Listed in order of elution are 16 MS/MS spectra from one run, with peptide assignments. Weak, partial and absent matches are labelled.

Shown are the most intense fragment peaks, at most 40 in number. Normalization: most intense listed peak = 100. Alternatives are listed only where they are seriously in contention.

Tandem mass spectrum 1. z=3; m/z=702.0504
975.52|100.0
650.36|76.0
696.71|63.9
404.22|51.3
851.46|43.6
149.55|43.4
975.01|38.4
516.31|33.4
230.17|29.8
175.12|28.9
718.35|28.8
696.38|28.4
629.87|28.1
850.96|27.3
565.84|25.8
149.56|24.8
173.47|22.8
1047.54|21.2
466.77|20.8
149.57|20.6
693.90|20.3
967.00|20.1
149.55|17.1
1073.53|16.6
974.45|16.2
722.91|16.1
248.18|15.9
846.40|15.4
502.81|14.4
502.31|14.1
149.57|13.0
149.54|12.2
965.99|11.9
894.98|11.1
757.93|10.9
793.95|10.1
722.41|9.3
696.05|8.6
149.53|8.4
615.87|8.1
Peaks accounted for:
175.12,y1
404.22,y4
718.35,y8
846.40,y9
1073.53,y11
466.77,b4(2+)
516.31,b5(2+)
565.84,b6(2+)
629.87,b7(2+)
693.90,b8(2+)
722.41,b9(2+)
757.93,b10(2+)
850.96,b12(2+)
696.05,p-18(3+)
696.38,p-17(3+)
230.17,whole tag
722.91,b9(2+) M+1
851.46,b12(2+) M+1
Candidates, best first:
1. [TMT6plex]-SEK[TMT6plex]EVVQQGAADSAAR (very strong)
Calculated mass: 2103.1326 Da
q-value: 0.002
Measured neutral mass: 2103.129 Da
Order taken from the database: S1-E4, A11-D12, S13-A15

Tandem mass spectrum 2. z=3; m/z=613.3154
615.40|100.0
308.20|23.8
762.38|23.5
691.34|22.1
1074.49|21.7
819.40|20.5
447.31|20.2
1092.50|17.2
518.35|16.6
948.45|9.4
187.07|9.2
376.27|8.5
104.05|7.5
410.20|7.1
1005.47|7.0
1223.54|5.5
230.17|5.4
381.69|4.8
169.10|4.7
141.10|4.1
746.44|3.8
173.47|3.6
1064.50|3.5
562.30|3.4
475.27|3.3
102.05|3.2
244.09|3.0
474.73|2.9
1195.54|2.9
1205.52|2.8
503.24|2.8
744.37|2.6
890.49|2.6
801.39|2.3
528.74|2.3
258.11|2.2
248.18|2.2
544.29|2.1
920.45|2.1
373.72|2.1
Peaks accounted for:
376.27,y1
447.31,y2
518.35,y3
615.40,y4
308.20,y4(2+)
746.44,y5
373.72,y5(2+)
890.49,y7
475.27,b3
562.30,b4
691.34,b5
762.38,b6
819.40,b7
948.45,b8
1005.47,b9
1092.50,b10
1223.54,b11
544.29,b4-18
744.37,b6-18
801.39,b7-18
1074.49,b10-18
1205.52,b11-18
920.45,a8
1064.50,a10
1195.54,a11
141.10,internal-PA-28
169.10,internal-PA
187.07,internal-GE
244.09,internal-GEG
258.11,internal-EAG
102.05,immonium E
104.05,immonium M
230.17,whole tag
Candidates, best first:
1. [TMT6plex]-SASSEAGEGSMPAAK[TMT6plex] (very strong)
Calculated mass: 1836.9293 Da
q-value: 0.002
Measured neutral mass: 1836.924 Da
Order taken from the database: S1-S3

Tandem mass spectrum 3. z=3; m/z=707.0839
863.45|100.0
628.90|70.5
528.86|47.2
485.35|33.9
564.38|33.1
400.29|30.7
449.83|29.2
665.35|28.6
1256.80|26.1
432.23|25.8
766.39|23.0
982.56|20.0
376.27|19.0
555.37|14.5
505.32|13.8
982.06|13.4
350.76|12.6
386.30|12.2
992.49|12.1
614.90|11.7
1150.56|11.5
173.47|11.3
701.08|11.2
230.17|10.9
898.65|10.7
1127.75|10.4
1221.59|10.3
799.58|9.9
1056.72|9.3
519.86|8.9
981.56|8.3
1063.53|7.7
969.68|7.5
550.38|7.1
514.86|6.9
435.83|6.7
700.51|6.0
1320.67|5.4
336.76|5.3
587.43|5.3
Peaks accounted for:
376.27,y1
505.32,y2
665.35,y3
766.39,y4
863.45,y5
432.23,y5(2+)
992.49,y6
1063.53,y7
1150.56,y8
1221.59,y9
1320.67,y10
587.43,b1
700.51,b2
350.76,b2(2+)
799.58,b3
400.29,b3(2+)
898.65,b4
449.83,b4(2+)
969.68,b5
485.35,b5(2+)
1056.72,b6
528.86,b6(2+)
1127.75,b7
564.38,b7(2+)
1256.80,b8
628.90,b8(2+)
519.86,b6-18(2+)
555.37,b7-18(2+)
701.08,p-18(3+)
230.17,whole tag
Candidates, best first:
1. [TMT6plex]-K[TMT6plex]LVVASAEPTC[Carbamidomethyl]Q[Deamidated]K[TMT6plex] (very strong)
Calculated mass: 2118.2327 Da
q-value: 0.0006
Measured neutral mass: 2118.230 Da
Order taken from the database: none

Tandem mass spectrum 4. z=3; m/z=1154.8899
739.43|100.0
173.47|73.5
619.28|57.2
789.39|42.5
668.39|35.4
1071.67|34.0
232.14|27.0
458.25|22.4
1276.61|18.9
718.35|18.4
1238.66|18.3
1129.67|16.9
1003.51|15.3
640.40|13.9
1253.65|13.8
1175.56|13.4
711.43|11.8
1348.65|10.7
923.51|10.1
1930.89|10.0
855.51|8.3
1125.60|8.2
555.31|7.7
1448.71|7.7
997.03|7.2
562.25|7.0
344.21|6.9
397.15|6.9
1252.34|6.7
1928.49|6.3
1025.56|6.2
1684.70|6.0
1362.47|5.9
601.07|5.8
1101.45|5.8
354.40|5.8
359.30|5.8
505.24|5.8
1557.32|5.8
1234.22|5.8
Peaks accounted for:
232.14,y2
505.24,y5
562.25,y6
619.28,y7
718.35,y8
789.39,y9
1003.51,y11
1175.56,y13
1276.61,y14
1448.71,y16
344.21,b1
458.25,b2
555.31,b3
668.39,b4
739.43,b5
923.51,b7
1125.60,b9
1253.65,b10
640.40,a4
711.43,a5
Candidates, best first:
1. [TMT6plex]-NNPLAPSTTQSGQQSDGTTATGDTIAVGGSADGR as its M+1 isotope (very strong)
Calculated mass: 3460.6505 Da
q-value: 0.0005
Measured neutral mass: 3461.648 Da (M+1 peak)
Order taken from the database: P6-S7, S11-T18, T19-A20, G22-D23, T24-I25, S30-D32, G33-R34

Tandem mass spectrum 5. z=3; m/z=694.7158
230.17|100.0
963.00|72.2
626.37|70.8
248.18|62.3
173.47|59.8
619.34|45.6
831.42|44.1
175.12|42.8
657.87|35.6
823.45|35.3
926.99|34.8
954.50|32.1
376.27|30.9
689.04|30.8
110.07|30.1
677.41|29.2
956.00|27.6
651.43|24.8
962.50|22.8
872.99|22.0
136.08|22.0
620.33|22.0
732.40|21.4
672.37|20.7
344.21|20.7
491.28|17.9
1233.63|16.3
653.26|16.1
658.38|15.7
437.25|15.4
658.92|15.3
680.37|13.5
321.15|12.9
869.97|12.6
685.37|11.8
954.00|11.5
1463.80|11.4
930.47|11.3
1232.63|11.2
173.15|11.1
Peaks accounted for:
175.12,y1
437.25,y3
626.37,y8(2+)
1463.80,y10
732.40,y10(2+)
869.97,y12(2+)
344.21,b1
491.28,b2
619.34,b3
831.42,b5
823.45,b10(2+)
872.99,b11(2+)
321.15,y2-17
689.04,p-17(3+)
136.08,immonium Y
230.17,whole tag
Candidates, best first:
1. [TMT6plex]-NFQPDTGK[TMT6plex]IE[Carbamidomethyl]VYR (moderate)
Measured neutral mass: 2081.126 Da

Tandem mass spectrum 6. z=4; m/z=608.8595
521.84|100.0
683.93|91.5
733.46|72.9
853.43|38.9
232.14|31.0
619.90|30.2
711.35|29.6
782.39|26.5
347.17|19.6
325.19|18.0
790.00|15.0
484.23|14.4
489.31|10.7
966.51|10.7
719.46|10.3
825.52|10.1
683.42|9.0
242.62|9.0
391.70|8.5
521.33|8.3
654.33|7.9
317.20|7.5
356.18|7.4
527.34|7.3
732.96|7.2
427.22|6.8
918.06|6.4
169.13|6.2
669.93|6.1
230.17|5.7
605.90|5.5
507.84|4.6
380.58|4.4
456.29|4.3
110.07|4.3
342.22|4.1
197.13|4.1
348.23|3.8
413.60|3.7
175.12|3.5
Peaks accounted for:
175.12,y1
232.14,y2
347.17,y3
484.23,y4
242.62,y4(2+)
654.33,y6
711.35,y7
356.18,y7(2+)
782.39,y8
391.70,y8(2+)
853.43,y9
427.22,y9(2+)
966.51,y10
317.20,b1
527.34,b3
521.84,b6(2+)
619.90,b8(2+)
683.93,b9(2+)
733.46,b10(2+)
790.00,b11(2+)
825.52,b12(2+)
918.06,b15(2+)
169.13,internal-PV-28
197.13,internal-PV
325.19,internal-PVQ
110.07,immonium H
230.17,whole tag
Candidates, best first:
1. [TMT6plex]-SPLTGK[TMT6plex]PVQVIAAGGIHN[Deamidated]GR as its M+1 isotope (strong)
Calculated mass: 2430.4113 Da
Measured neutral mass: 2431.409 Da (M+1 peak)
Order taken from the database: P2-L3, T4-K6, P7-V8

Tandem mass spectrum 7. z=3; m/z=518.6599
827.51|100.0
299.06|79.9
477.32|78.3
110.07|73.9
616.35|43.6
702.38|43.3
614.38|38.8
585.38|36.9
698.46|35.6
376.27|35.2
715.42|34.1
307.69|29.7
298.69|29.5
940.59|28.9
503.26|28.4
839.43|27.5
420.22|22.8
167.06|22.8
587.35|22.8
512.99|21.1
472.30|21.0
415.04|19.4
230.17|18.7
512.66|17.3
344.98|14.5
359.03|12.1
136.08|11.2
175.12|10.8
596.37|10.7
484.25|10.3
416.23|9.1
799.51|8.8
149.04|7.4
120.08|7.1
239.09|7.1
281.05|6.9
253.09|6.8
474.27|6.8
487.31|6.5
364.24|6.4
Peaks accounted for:
376.27,y1
477.32,y2
614.38,y3
307.69,y3(2+)
364.24,y4(2+)
472.30,b2
585.38,b3
698.46,b4
827.51,b5
940.59,b6
596.37,y3-18
298.69,y3-18(2+)
799.51,a5
512.66,p-18(3+)
110.07,immonium H
230.17,whole tag
512.99,p-18(3+) M+1
Candidates, best first:
1. [TMT6plex]-LEILQ[Deamidated]IHTK[TMT6plex] (very strong)
Calculated mass: 1552.9594 Da
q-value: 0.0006
Measured neutral mass: 1552.958 Da
Order taken from the database: L1-E2

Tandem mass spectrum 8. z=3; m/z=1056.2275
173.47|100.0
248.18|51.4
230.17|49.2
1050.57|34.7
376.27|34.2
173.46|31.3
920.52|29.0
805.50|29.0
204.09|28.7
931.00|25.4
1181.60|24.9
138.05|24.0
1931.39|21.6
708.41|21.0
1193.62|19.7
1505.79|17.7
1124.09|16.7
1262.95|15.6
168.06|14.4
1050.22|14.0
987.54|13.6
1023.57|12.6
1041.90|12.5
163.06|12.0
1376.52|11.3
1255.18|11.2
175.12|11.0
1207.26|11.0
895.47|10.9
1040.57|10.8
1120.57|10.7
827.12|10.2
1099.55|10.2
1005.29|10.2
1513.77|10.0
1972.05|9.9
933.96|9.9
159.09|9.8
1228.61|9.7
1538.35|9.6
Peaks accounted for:
376.27,y1
805.50,y5
920.52,y6
1193.62,y9
933.96,y16(2+)
708.41,b9(2+)
895.47,b13(2+)
931.00,b14(2+)
987.54,b15(2+)
1124.09,b18(2+)
1181.60,b19(2+)
1050.57,p-17(3+)
230.17,whole tag
Candidates, best first:
1. [TMT6plex]-GTIAEELK[TMT6plex]DESTGAISADN[Deamidated]SQLTK[TMT6plex] (strong)
Calculated mass: 3165.6861 Da
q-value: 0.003
Measured neutral mass: 3165.661 Da
Order taken from the database: G1-K8, E10-G13, S16-D18, S20-T23

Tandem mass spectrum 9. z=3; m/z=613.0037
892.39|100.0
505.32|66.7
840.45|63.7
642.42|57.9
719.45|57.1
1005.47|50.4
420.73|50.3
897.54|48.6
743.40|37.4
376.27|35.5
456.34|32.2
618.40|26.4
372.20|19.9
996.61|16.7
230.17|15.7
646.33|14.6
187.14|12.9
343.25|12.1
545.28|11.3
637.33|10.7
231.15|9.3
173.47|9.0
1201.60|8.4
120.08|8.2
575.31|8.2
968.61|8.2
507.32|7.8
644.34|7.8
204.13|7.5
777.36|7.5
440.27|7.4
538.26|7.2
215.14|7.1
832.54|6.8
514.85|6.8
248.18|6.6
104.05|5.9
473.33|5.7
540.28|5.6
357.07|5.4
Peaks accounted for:
376.27,y1
505.32,y2
618.40,y3
719.45,y4
832.54,y5
545.28,b3
646.33,b4
777.36,b5
892.39,b6
1005.47,b7
1201.60,b9-18
187.14,internal-IT-28
215.14,internal-IT
104.05,immonium M
230.17,whole tag
Candidates, best first:
1. [TMT6plex]-N[Deamidated]AETMDLITIEK[TMT6plex] (very strong)
Calculated mass: 1835.9956 Da
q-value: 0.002
Measured neutral mass: 1835.989 Da
Order taken from the database: N1-E3

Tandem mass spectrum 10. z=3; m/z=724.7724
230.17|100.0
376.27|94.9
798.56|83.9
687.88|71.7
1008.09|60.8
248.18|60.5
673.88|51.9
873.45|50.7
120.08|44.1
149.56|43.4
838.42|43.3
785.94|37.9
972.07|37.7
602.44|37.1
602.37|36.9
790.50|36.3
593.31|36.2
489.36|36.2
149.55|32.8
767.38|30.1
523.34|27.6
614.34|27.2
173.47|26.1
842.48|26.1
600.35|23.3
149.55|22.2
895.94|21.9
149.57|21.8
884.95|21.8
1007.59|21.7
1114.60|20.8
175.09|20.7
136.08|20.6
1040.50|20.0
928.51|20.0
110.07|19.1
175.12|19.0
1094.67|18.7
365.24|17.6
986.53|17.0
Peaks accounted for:
376.27,y1
489.36,y2
602.44,y3
798.56,y5
1007.59,b4
614.34,b6(2+)
687.88,b7(2+)
785.94,b9(2+)
842.48,b10(2+)
120.08,immonium F
136.08,immonium Y
230.17,whole tag
Candidates, best first:
1. [TMT6plex]-FTD[Carbamidomethyl]K[TMT6plex]YGFPVIIK[TMT6plex] (weak)
Measured neutral mass: 2171.295 Da

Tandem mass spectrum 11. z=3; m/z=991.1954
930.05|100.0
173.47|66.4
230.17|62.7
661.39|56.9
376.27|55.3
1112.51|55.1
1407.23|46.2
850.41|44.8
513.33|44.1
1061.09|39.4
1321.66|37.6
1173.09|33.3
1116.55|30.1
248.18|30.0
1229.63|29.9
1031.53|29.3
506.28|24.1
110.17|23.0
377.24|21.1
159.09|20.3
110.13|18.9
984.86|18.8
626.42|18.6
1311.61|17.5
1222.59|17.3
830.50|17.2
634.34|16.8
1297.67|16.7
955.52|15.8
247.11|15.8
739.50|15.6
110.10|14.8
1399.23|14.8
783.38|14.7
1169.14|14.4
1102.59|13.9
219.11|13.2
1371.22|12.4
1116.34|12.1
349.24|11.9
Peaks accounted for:
376.27,y1
513.33,y2
626.42,y3
739.50,y4
830.50,y12(2+)
930.05,y14(2+)
1061.09,y16(2+)
1169.14,y18(2+)
1297.67,y20(2+)
377.24,b1
506.28,b2
634.34,b3
850.41,b5
1112.51,b7
1311.61,b9
1116.55,b17(2+)
1173.09,b18(2+)
1229.63,b19(2+)
349.24,a1
984.86,p-18(3+)
159.09,immonium W
230.17,whole tag
Candidates, best first:
1. [TMT6plex]-FEQTDFDAQPRPWAAIELIHK[TMT6plex] as its M+1 isotope (very strong)
Calculated mass: 2969.5805 Da
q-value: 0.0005
Measured neutral mass: 2970.564 Da (M+1 peak)
Order taken from the database: T4-D5, F6-D7, A8-Q9, P10-E17

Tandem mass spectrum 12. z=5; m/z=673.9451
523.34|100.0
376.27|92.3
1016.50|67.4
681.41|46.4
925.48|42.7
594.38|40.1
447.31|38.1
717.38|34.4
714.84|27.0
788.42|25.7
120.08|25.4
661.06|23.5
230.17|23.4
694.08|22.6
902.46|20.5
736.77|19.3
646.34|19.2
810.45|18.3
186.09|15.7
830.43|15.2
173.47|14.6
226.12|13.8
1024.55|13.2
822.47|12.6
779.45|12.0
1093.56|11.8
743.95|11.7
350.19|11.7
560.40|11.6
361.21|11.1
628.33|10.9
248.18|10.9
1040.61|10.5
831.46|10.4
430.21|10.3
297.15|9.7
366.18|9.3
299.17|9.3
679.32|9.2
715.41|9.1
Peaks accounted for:
376.27,y1
523.34,y2
594.38,y3
681.41,y4
810.45,y5
925.48,y6
1024.55,y7
361.21,b1
646.34,b4
717.38,b5
788.42,b6
902.46,b8
1016.50,b9
628.33,b4-18
186.09,internal-GQ
226.12,internal-GAP
297.15,internal-GAPA
299.17,internal-LGQ
430.21,internal-PFGGA
120.08,immonium F
230.17,whole tag
Candidates, best first:
1. [TMT6plex]-MPSTAAGGNPFGGAPAGASAAALGQVDESAFK[TMT6plex] as its M+2 isotope (strong)
Calculated mass: 3362.6971 Da
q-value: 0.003
Measured neutral mass: 3364.689 Da (M+2 peak)
Order taken from the database: P2-T4, P10-Q25

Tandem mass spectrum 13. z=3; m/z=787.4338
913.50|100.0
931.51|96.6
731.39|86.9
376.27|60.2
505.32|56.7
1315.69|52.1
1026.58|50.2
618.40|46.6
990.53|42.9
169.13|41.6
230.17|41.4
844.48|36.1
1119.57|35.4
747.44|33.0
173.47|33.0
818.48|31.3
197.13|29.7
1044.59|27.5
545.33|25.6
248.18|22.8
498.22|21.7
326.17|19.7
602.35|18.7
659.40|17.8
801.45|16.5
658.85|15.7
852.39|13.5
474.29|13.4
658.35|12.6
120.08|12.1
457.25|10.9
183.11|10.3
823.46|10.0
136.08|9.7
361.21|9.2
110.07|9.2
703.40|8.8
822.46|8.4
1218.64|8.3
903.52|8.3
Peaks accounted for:
376.27,y1
505.32,y2
618.40,y3
747.44,y4
818.48,y5
990.53,y7
1119.57,y8
1218.64,y9
1315.69,y10
658.35,y10(2+)
361.21,b1
474.29,b2
545.33,b3
602.35,b4
731.39,b5
844.48,b6
931.51,b7
1044.59,b8
801.45,y5-17
913.50,b7-18
1026.58,b8-18
703.40,a5
903.52,a7
169.13,internal-PV-28
197.13,internal-PV
326.17,internal-PVE
498.22,internal-PVEGD
230.17,whole tag
658.85,y10(2+) M+1
Candidates, best first:
1. [TMT6plex]-MLAGELSIPVEGDAELEK[TMT6plex] as its M+1 isotope (very strong)
Calculated mass: 2358.2758 Da
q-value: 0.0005
Measured neutral mass: 2359.280 Da (M+1 peak)
Order taken from the database: G12-D13

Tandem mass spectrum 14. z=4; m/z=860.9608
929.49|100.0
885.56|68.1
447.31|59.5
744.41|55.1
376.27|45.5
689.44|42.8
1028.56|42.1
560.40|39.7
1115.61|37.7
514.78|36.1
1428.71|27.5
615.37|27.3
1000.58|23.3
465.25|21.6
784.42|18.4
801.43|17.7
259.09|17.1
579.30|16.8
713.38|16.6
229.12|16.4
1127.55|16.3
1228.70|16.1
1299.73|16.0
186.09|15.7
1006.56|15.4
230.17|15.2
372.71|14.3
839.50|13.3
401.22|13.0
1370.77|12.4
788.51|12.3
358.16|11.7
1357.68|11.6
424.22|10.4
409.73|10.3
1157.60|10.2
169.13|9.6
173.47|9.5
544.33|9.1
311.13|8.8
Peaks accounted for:
376.27,y1
447.31,y2
560.40,y3
689.44,y4
788.51,y5
885.56,y6
1000.58,y7
1115.61,y8
1228.70,y9
1299.73,y10
1370.77,y11
1006.56,y18(2+)
544.33,b3
615.37,b4
744.41,b5
801.43,b6
929.49,b7
1028.56,b8
1157.60,b9
1357.68,b11
1428.71,b12
186.09,internal-NA
229.12,internal-VE
259.09,internal-EE
358.16,internal-VEE
230.17,whole tag
Candidates, best first:
1. [TMT6plex]-VTNAEGQVEEAAPGSSLSLAAIDDPVELAK[TMT6plex] as its M+1 isotope (very strong)
Calculated mass: 3438.8136 Da
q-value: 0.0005
Measured neutral mass: 3439.814 Da (M+1 peak)
Order taken from the database: V1-N3, E10-A11, P13-L19

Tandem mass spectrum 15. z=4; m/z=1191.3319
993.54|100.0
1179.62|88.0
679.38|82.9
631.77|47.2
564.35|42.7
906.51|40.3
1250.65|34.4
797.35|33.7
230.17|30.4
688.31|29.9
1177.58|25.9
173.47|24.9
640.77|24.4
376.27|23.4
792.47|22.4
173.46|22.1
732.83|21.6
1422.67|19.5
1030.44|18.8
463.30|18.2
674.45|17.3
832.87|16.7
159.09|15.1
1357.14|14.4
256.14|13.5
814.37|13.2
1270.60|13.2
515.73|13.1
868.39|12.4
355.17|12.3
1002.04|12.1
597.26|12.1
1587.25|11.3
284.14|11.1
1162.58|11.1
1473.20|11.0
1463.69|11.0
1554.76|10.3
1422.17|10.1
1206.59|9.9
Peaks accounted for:
376.27,y1
463.30,y2
564.35,y3
679.38,y4
792.47,y5
906.51,y6
993.54,y7
1179.62,y8
1250.65,y9
814.37,b5
1030.44,b7
515.73,b7(2+)
597.26,b8(2+)
640.77,b9(2+)
732.83,b11(2+)
797.35,b12(2+)
832.87,b13(2+)
868.39,b14(2+)
1177.58,b17(2+)
1270.60,b19(2+)
1422.17,b22(2+)
1162.58,y8-17
631.77,b9-18(2+)
688.31,b10-18(2+)
1463.69,b23-18(2+)
256.14,internal-PW-28
284.14,internal-PW
355.17,internal-PWA
159.09,immonium W
230.17,whole tag
1422.67,b22(2+) M+1
Candidates, best first:
1. [TMT6plex]-HM[Oxidation]NADTDYSIAEAAFNK[TMT6plex]GETAMTINGPWAWSNIDTSK[TMT6plex] as its M+1 isotope (weak)
2. [TMT6plex]-HM[Oxidation]NADTDYSIAEAAFNK[TMT6plex]GETAMTIN[Deamidated]GPWAWSNIDTSK[TMT6plex] (very weak)
3. [TMT6plex]-HM[Oxidation]NADTDYSIAEAAFN[Deamidated]K[TMT6plex]GETAMTINGPWAWSNIDTSK[TMT6plex] (very weak)
Deamidation and a 13C precursor both add about 1 Da.
Measured neutral mass: 4761.298 Da (M+1 peak)

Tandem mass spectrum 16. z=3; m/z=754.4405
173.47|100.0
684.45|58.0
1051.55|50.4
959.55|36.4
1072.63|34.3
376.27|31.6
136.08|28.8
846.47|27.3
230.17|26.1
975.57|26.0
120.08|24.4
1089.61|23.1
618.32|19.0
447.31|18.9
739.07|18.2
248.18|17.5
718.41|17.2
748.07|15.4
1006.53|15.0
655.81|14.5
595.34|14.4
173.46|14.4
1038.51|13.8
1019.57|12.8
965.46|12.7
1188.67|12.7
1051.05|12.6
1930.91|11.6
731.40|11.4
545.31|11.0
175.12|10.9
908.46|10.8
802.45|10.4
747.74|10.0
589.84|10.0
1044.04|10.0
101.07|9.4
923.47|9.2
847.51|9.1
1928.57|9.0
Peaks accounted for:
175.12,y1
718.41,y6
846.47,y7
959.55,y8
1072.63,y9
684.45,b4
847.51,b5
975.57,b6
1089.61,b7
1188.67,b8
101.07,immonium Q
136.08,immonium Y
230.17,whole tag
Candidates, best first:
1. [TMT6plex]-LLLDYQNVLIQSILTER as its M+1 isotope (very strong)
Calculated mass: 2259.3041 Da
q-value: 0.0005
Measured neutral mass: 2260.300 Da (M+1 peak)
Order taken from the database: L1-D4, S12-E16

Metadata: Organism: Thermochaetoides thermophila. Recorded for this sample: strain: CGMCC 3.17990; material: mycelium; medium: CCM medium; time: 3 days growth; temperature: 30, 50 and 55 °C mixed in one TMT set; fraction: 8. Peptides were produced with trypsin as the protease. Acquisition: HCD on Q Exactive Plus.